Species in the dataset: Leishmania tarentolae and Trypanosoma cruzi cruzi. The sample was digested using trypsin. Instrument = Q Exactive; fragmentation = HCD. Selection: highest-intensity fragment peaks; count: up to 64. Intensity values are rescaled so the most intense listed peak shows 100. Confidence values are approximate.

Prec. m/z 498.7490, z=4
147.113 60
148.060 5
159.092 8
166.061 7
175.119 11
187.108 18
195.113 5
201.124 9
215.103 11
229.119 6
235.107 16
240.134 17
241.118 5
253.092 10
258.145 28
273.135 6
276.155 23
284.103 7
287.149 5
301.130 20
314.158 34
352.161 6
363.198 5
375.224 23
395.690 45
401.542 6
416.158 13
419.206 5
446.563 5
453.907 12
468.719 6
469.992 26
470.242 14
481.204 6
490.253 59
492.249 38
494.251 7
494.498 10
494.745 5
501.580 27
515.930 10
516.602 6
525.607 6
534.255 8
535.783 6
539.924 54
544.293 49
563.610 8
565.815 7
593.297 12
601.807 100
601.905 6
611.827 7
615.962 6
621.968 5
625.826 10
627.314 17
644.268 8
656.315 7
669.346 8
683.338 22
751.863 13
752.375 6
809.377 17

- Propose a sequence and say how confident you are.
  DFRKPTRWDYHDVEK
Confidence: confident, 99%

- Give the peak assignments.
  147.113 y1, 276.155 y2, 375.224 y3, 490.253 y4, 627.314 y5, 314.158 y5(2+), 395.690 y6(2+), 469.992 y14(4+), 419.206 b3, 544.293 b8(2+), 363.198 b8(3+), 601.807 b9(2+), 401.542 b9(3+), 683.338 b10(2+), 751.863 b11(2+), 501.580 b11(3+), 809.377 b12(2+), 539.924 b12(3+), 615.962 b14(3+), 258.145 y2-H2O, 535.783 b8-NH3(2+), 593.297 b9-NH3(2+), 235.107 a2, 494.251 precursor-H2O(4+), 494.498 precursor-NH3(4+), 187.108 int DV-CO, 201.124 int VE-CO, 215.103 int DV, 229.119 int VE, 253.092 int HD, 273.135 int YH-CO, 301.130 int YH, 352.161 int HDV, 416.158 int DYH, 481.204 int HDVE, 656.315 int PTRWD, 159.092 imm(W), 470.242 y14(4+) iso1, 494.745 precursor-NH3(4+) iso1